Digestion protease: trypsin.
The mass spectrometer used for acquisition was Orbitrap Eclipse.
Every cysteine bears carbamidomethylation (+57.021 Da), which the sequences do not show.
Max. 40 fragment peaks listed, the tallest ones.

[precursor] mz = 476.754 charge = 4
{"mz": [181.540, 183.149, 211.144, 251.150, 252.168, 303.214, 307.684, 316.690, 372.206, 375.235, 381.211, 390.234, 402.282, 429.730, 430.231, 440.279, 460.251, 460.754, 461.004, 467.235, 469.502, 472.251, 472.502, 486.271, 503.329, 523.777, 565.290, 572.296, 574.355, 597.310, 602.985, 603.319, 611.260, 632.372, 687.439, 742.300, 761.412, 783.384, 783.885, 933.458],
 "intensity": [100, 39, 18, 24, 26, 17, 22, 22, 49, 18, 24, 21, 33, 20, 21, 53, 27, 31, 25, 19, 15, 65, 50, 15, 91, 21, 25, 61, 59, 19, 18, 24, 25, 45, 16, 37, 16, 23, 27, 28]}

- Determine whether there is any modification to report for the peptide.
  Yes, the peptide bears oxidation on M5.

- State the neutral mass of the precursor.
  That works out to 1902.987 Da: (m/z − 1.00728) × 4.

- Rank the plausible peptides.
  PIKPM(ox)QFLGDEETVRK
Posterior probability: 98%
Competing matches: none close

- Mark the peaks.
  183.149 = a(2), 211.144 = b(2), 252.168 = y(4)++, 303.214 = y(2), 307.684 = y(5)-H2O++, 316.690 = y(5)++, 372.206 = y(6)-H2O++, 381.211 = y(6)++, 402.282 = y(3), 429.730 = b(7)++, 430.231 = b(7)++ isotope, 460.754 = parent-CH4SO++++, 461.004 = parent-CH4SO++++ isotope, 467.235 = y(8)++, 472.251 = parent-H2O++++, 472.502 = parent-NH3++++, 486.271 = b(8)++, 503.329 = y(4), 523.777 = y(9)++, 565.290 = y(14)+++, 572.296 = b(10)++, 597.310 = y(10)++, 602.985 = y(15)+++, 603.319 = y(15)+++ isotope, 632.372 = y(5), 761.412 = y(6), 783.384 = y(13)++, 783.885 = y(13)++ isotope, 933.458 = y(8)

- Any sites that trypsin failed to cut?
  n = 1; after R15.